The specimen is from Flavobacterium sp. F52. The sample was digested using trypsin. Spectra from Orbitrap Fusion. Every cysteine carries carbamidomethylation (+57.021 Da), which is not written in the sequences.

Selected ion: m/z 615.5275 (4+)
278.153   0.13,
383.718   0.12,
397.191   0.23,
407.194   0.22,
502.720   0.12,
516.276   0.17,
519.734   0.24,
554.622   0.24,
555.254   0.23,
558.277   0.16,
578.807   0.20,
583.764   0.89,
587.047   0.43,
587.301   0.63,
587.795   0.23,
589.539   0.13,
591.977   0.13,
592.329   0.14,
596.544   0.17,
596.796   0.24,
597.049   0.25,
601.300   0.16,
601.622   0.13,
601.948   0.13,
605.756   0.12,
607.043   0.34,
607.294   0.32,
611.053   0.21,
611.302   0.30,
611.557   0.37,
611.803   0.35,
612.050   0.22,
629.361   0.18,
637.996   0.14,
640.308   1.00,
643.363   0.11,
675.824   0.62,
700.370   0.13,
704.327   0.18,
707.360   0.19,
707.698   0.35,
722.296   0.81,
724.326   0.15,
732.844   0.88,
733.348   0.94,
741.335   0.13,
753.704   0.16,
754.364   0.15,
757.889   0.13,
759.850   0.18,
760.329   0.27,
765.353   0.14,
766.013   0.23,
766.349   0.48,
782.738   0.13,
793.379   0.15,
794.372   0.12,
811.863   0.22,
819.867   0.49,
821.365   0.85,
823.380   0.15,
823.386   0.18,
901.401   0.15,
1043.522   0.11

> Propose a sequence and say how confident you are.
YGEKEEVCNAIGAHHDEIEMK
Conf.: 0.99

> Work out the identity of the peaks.
* 278.153 = y2
* 407.194 = y3
* 901.401 = y7
* 519.734 = y8^2+
* 555.254 = y9^2+
* 583.764 = y10^2+
* 640.308 = y11^2+
* 675.824 = y12^2+
* 732.844 = y13^2+
* 766.013 = y20^3+
* 724.326 = y13-17^2+
* 733.348 = y13^2+ isotope
* 766.349 = y20^3+ isotope